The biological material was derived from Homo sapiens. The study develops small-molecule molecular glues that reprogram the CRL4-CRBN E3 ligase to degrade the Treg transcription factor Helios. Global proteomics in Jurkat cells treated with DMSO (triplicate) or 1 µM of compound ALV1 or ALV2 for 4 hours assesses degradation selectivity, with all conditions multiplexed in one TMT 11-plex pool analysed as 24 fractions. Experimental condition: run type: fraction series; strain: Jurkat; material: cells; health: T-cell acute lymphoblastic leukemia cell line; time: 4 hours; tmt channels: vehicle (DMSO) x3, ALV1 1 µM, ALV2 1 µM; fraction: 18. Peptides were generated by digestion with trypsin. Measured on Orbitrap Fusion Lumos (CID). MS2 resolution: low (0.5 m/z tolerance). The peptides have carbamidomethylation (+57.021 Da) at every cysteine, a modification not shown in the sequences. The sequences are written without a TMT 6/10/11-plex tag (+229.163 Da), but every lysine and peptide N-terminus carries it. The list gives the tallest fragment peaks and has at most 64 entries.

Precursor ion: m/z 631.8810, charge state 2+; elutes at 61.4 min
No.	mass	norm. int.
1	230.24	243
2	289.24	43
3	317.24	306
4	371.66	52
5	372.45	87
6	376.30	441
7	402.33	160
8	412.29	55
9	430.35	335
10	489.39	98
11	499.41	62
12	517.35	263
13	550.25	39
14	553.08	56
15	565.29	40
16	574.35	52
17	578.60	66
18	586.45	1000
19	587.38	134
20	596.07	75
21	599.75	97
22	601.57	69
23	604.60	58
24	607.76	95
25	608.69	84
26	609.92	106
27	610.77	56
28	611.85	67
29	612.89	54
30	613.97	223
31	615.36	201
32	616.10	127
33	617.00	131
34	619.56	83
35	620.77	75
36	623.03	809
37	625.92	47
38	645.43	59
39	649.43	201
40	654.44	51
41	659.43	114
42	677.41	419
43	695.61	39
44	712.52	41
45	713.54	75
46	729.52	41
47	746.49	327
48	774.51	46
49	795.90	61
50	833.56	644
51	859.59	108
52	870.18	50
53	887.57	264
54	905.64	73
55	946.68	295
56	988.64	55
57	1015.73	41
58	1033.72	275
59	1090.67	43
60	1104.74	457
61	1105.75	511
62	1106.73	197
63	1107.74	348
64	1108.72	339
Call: SISCPLK, 0.99
Elemental formula: C50[13C]8H101N11[15N]2O15S | Calculated mass: 1261.7470 Da | Precursor error: +0.4 ppm | Intensity explained: 54% | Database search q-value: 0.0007 | Source protein: G patch domain-containing protein 2 (GPATCH2, Q9NW75) | Location: 56-62 | Order not shown by the fragments: none
Marked peaks:
- 586.45: y3
- 623.03: precursor-H2O^2
- 833.56: y5
- 376.30: y1
- 677.41: b4
- 430.35: b2
- 746.49: y4
- 317.24: b1
- 946.68: y6
- 887.57: b6
- 517.35: b3
- 649.43: a4
- 402.33: a2
- 587.38: y3 iso1
- 659.43: b4-H2O
- 489.39: y2 or a3
- 499.41: b3-H2O
- 412.29: b2-H2O
- 774.51: b5
- 289.24: a1
- 729.52: y4-NH3